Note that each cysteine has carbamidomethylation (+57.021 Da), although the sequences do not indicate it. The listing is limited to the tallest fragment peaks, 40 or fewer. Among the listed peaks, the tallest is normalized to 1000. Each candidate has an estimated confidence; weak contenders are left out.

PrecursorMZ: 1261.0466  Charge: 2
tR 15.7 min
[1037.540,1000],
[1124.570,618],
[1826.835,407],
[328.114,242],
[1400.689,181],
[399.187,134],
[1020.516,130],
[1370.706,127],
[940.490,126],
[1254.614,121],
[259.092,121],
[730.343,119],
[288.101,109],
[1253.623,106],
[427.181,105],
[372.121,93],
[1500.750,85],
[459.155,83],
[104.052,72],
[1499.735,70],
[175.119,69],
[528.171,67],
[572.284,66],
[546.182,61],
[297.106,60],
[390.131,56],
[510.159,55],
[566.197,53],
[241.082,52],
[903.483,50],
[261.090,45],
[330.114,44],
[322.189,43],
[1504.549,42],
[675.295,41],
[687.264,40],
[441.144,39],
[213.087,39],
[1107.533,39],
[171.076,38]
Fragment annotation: y_1 +R (175.119) | y_2 +F (322.189) | y_4 +SY (572.284) | y_6 +SA (730.343) | y_8 +PL (940.490) | y_9 +P (1037.540) | y_10 +S (1124.570) | y_11 +E (1253.623) | y_12 +F (1400.689) | y_13 +V (1499.735) | y_16 +PDD (1826.835) | b_2 +EE (259.092) | b_3 +M (390.131) | y_9-NH3 (1020.516) | y_10-NH3 (1107.533) | b_2-H2O (241.082) | b_3-H2O (372.121) | b_4-H2O (459.155) | b_5-H2O (546.182) | int(PD) (213.087) | int(EM) (261.090) | int(PDD) (328.114) | int(PDDV) (427.181) | M immonium (104.052) | y_13 iso1 (1500.750)
Proposed sequence: EEMSSMPDDVFESPPLSASYFR (confidence 0.99)
Calculated monoisotopic mass: 2520.0825 Da
Precursor mass error: -1.5 ppm
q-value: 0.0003
Precursor neutral mass: 2520.079 Da

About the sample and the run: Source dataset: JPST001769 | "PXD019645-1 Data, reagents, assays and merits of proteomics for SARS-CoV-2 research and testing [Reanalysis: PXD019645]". Proteins were proteolysed with trypsin. Which instrument? Orbitrap Fusion Lumos.